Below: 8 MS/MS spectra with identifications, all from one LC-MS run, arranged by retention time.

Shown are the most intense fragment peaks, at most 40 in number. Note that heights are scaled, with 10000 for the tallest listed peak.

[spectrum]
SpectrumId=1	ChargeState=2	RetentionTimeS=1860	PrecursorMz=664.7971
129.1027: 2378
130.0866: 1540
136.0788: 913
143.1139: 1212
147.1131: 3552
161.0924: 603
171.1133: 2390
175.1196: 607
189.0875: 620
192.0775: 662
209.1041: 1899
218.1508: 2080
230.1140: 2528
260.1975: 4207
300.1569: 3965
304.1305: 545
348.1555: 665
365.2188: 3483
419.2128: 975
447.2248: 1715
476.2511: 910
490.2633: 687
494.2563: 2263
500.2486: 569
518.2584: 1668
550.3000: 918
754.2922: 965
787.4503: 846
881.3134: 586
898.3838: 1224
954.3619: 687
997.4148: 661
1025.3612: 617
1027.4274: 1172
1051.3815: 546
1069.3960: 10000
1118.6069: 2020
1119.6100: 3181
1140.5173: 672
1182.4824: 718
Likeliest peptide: TSLEGEDAEDIK and a sodium ion in place of a proton (+21.982 Da), position not fixed by the fragments
Conf.: 90%
Peak annotations: 129.1027 [y1-H2O]; 130.0866 [y1-NH3]; 147.1131 [y1]; 161.0924 [a2]; 189.0875 [b2]; 260.1975 [y2]; 300.1569 [internal LEG]; 754.2922 [b7]; 898.3838 [y8]; 954.3619 [b9]; 1027.4274 [y9]; 1051.3815 [b10-H2O]; 1069.3960 [b10]; 1140.5173 [y10]; 1182.4824 [b11]

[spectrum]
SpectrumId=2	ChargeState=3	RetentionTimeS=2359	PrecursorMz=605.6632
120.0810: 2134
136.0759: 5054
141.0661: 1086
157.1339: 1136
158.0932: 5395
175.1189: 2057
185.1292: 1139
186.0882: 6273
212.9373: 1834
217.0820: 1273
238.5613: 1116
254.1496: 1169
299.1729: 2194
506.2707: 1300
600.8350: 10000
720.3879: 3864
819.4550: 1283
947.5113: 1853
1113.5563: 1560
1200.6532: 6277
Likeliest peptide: NAITDVPGVQVGHHTLR picked at isotope +1
Conf.: 90%
Stretches of unproven order: N1-A2, T4-V6, P7-V9, G12-L16
Peak annotations: 157.1339 [internal AI-CO]; 158.0932 [a2]; 175.1189 [y1]; 185.1292 [internal AI]; 186.0882 [b2]; 217.0820 [internal TD]; 254.1496 [internal VPG]; 299.1729 [b3]; 600.8350 [y11^2]; 720.3879 [y6]; 819.4550 [y7]; 947.5113 [y8]; 1200.6532 [y11]

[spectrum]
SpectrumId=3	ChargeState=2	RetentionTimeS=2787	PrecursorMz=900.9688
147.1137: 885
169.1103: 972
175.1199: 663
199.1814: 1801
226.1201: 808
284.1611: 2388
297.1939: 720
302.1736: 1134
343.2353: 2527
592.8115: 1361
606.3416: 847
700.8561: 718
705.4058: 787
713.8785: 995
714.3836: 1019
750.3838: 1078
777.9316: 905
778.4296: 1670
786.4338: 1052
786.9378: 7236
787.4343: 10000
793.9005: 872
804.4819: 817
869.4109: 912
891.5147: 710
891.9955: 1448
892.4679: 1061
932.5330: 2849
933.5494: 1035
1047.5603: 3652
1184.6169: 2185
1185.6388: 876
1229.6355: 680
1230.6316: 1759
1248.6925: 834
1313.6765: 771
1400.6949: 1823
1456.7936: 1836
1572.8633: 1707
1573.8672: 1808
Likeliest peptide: STIVSEHN(+0.98)QVVFNVAR
Conf.: 99%
Stretches of unproven order: S1-I3, F12-A15
Peak annotations: 175.1199 [y1]; 284.1611 [b3-H2O]; 302.1736 [b3]; 592.8115 [y10^2]; 606.3416 [y5]; 700.8561 [y12^2]; 705.4058 [y6]; 750.3838 [y13^2]; 787.4343 [y7-NH3]; 804.4819 [y7]; 869.4109 [b8]; 892.4679 [precursor-NH3^2]; 932.5330 [y8]; 1047.5603 [y9]; 1184.6169 [y10]; 1313.6765 [y11]; 1400.6949 [y12]

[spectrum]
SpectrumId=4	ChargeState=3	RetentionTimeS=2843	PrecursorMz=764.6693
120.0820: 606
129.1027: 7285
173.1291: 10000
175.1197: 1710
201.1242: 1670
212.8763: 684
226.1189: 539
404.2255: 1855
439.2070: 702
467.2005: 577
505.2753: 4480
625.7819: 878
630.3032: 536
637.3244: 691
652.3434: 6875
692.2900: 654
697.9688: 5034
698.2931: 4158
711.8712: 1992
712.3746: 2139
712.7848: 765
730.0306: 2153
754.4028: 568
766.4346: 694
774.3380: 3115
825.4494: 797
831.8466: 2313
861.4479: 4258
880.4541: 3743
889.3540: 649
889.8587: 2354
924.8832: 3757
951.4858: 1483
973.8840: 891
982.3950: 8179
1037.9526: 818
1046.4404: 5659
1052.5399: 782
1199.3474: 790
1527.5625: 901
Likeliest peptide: SIKDADDAGDDDTADIFTAASR, carrying a sodium ion in place of a proton (+21.982 Da) at an undetermined site
Conf.: 90%
Peak annotations: 120.0820 [immonium F]; 173.1291 [a2]; 175.1197 [y1]; 201.1242 [b2]; 404.2255 [y4]; 505.2753 [y5]; 630.3032 [b6]; 652.3434 [y6]; 774.3380 [y15^2]; 831.8466 [y16^2]; 880.4541 [y8]; 889.3540 [y17^2]; 924.8832 [y18^2]; 951.4858 [y9]; 973.8840 [y19-NH3^2]; 982.3950 [y19^2]; 1046.4404 [y20^2]; 1052.5399 [y10]; 1527.5625 [b15]

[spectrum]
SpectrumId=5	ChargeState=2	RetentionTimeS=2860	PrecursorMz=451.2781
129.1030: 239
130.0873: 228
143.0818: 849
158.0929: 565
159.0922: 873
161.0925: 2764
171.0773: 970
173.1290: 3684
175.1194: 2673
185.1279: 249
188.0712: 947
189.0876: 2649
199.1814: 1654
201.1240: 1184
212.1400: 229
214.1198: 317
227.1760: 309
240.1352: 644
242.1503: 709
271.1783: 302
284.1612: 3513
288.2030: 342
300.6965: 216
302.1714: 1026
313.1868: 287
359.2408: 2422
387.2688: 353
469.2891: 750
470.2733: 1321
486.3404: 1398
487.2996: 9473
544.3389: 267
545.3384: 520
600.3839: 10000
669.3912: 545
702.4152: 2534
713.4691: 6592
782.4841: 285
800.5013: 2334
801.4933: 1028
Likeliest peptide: TSLIQALR
Conf.: 99%
Cleavage: one end was not made by the enzyme; Stretches of unproven order: none
Peak annotations: 158.0929 [y1-NH3]; 161.0925 [a2]; 171.0773 [b2-H2O]; 173.1290 [internal SL-CO]; 175.1194 [y1]; 185.1279 [internal AL]; 189.0876 [b2]; 199.1814 [internal LI-CO]; 201.1240 [internal SL]; 227.1760 [internal LI]; 242.1503 [internal IQ]; 271.1783 [y2-NH3]; 284.1612 [b3-H2O]; 288.2030 [y2]; 300.6965 [y5^2]; 302.1714 [b3]; 313.1868 [internal IQA]; 359.2408 [y3]; 469.2891 [y4-H2O]; 470.2733 [y4-NH3]; 487.2996 [y4]; 600.3839 [y5]; 713.4691 [y6]; 782.4841 [y7-H2O]; 800.5013 [y7]

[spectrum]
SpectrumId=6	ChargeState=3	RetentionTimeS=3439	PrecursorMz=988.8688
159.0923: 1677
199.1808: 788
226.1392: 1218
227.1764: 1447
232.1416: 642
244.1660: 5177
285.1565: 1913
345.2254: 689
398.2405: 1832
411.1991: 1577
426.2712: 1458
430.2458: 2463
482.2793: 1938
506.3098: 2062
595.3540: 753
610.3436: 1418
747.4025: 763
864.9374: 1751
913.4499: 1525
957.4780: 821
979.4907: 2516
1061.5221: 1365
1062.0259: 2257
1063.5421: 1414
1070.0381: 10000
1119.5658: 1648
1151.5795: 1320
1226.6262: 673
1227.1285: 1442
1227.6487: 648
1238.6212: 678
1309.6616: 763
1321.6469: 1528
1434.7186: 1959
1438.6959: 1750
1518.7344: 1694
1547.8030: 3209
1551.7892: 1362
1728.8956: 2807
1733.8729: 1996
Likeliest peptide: ILGNITLVPQANPIGSNQWQAHQHLGR picked at isotope +2
Conf.: 99%
Stretches of unproven order: G3-N4, T6-L7, P9-Q10, A11-N12, P13-I14, G15-A21, G26-R27
Peak annotations: 159.0923 [immonium W]; 199.1808 [a2]; 227.1764 [b2]; 232.1416 [y2]; 285.1565 [internal LGN]; 345.2254 [y3]; 398.2405 [b4]; 411.1991 [internal PQAN]; 482.2793 [y4]; 595.3540 [b6-NH3]; 610.3436 [y5]; 747.4025 [y6]; 864.9374 [y15^2]; 913.4499 [y16-NH3^2]; 957.4780 [y17^2]; 1061.5221 [y19-NH3^2]; 1062.0259 [y19-NH3^2 iso1]; 1070.0381 [y19^2]; 1119.5658 [y20^2]; 1226.6262 [y22^2]; 1227.1285 [y22^2 iso1]; 1518.7344 [y13]; 1728.8956 [y15]

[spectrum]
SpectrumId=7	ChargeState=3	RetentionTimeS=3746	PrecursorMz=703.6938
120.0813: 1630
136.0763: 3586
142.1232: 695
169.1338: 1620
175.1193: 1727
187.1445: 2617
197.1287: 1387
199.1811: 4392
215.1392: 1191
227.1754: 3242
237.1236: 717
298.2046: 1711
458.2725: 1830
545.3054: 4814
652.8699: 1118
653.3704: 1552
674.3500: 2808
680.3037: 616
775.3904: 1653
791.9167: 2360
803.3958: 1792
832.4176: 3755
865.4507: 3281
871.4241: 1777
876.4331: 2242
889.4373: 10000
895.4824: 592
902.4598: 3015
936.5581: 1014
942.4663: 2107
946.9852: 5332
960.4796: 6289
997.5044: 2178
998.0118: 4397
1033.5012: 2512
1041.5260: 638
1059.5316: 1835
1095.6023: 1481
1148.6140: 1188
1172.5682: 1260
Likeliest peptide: LIAFGDADVM(+15.99)VAGGTESPVSR picked at isotope +1
Conf.: 90%
Stretches of unproven order: A3-D8, M10-V11, P18-S20
Peak annotations: 120.0813 [immonium F]; 169.1338 [internal PV-CO]; 175.1193 [y1]; 197.1287 [internal PV]; 199.1811 [a2]; 227.1754 [b2]; 458.2725 [y4]; 545.3054 [y5]; 674.3500 [y6]; 775.3904 [y7]; 803.3958 [b8]; 832.4176 [y8]; 871.4241 [y9-H2O]; 889.4373 [y9]; 902.4598 [b9]; 942.4663 [y10-H2O]; 960.4796 [y10]; 1041.5260 [y11-H2O]

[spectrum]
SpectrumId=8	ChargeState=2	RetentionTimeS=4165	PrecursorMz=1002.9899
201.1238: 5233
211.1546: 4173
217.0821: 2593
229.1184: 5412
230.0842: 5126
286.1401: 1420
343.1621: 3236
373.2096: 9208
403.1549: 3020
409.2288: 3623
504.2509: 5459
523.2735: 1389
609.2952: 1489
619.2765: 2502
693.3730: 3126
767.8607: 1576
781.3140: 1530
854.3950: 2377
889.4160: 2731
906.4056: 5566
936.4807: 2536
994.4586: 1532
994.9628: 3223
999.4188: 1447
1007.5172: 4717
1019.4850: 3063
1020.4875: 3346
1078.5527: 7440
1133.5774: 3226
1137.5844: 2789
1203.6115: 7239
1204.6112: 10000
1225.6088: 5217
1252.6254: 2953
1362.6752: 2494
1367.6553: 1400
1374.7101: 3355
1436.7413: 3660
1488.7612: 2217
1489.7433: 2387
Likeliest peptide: VETDADGIALITWDMPEK picked at isotope +1
Conf.: 90%
Stretches of unproven order: V1-E2, T3-I8, A9-L10, T12-W13, P16-K18
Peak annotations: 201.1238 [a2]; 229.1184 [b2]; 286.1401 [internal DGI]; 373.2096 [y3]; 504.2509 [y4]; 619.2765 [y5]; 854.3950 [b9-H2O]; 906.4056 [y7]; 1019.4850 [y8]; 1020.4875 [y8 iso1]; 1203.6115 [y10]; 1204.6112 [y10 iso1]

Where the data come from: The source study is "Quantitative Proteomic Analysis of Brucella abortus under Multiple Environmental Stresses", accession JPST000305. Species of origin: Brucella abortus. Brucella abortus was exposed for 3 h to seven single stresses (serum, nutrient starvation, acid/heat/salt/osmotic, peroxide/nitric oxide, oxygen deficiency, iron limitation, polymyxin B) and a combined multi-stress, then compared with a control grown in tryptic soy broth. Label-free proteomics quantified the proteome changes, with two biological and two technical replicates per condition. The digesting enzyme was trypsin. For these measurements the instrument was Q Exactive.